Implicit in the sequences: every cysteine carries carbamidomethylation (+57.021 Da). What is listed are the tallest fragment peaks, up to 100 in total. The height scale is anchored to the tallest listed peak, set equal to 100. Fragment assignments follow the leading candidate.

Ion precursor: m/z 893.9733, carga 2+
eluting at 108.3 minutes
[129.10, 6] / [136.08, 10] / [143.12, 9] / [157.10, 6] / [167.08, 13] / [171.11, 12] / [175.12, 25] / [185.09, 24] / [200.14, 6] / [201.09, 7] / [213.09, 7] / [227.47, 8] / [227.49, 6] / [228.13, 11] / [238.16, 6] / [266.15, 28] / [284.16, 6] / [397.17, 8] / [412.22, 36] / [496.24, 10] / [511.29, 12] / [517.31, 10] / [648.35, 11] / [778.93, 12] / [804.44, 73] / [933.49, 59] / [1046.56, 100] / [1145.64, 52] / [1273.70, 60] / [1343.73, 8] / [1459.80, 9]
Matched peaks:
175.12	y1
517.31	y5
648.35	y6
804.44	y8
933.49	y9
1046.56	y10
1145.64	y11
1273.70	y12
1459.80	y14
778.93	y15 2+
213.09	b2-H2O
397.17	b4-H2O
496.24	b5-H2O
129.10	internal-GV-CO
143.12	internal-GL-CO
157.10	internal-GV
167.08	internal-PS-H2O
171.11	internal-GL
185.09	internal-PS
200.14	internal-VQ-CO
228.13	internal-VQ
266.15	internal-PSV-H2O
284.16	internal-PSV
412.22	internal-PSVQ
511.29	internal-PSVQV
Assignment: ETPSVQVLEGVMATGLR
Estimated probability: 99%
Could also be: none
Calculated monoisotopic mass: 1785.9295 Da; Bonds covered: 10 of 16; Protein: L-aspartate oxidase (Pden_4431, A1BAF1); Protein's organism: Paracoccus denitrificans

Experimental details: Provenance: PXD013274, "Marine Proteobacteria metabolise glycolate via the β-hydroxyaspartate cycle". Sample from Paracoccus denitrificans PD1222. Conditions of this sample: strain: PD1222; material: cells; time: mid-exponential phase; extract: SDS lysate, tryptic peptides (SP3). Enzyme used for proteolysis: trypsin. The peptides were measured on Q Exactive.